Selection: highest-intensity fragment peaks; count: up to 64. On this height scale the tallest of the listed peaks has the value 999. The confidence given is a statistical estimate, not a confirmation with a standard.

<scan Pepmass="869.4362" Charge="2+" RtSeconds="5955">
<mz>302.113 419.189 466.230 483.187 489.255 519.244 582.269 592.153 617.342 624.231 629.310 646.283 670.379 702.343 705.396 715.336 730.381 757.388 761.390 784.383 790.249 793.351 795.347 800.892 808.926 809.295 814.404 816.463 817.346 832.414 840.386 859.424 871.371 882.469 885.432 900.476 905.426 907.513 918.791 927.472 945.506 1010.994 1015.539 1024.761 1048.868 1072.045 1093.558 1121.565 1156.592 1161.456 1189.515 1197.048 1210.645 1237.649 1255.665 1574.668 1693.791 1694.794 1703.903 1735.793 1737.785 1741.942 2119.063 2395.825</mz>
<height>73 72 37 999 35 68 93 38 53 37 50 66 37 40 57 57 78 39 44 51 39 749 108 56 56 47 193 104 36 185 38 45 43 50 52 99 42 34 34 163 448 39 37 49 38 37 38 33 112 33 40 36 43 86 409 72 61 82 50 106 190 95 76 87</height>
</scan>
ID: LVFQQDTLPNVPGM[+15.9949]Y
How sure: 35%
Close rivals: LVFQQDTLPNVP[+15.9949]GMY, 30%
Measured neutral mass: 1736.858 Da
Fragment matches for the first candidate:
  483.187 y4
  793.351 y7
  945.506 b8
  1255.665 b11
  814.404 b7-18
  832.414 b7
  1156.592 b10
  1237.649 b11-18
  302.113 int(PGM[+15.9949])
  419.189 y4-64

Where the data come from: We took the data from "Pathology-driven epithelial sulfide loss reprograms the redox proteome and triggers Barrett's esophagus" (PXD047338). Species of origin: Homo sapiens. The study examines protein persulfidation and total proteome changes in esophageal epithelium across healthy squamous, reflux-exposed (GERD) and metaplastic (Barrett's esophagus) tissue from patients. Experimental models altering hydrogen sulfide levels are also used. Conditions of this sample: material: esophageal biopsy. The sample was digested using trypsin. Analysis was carried out on timsTOF Pro 2.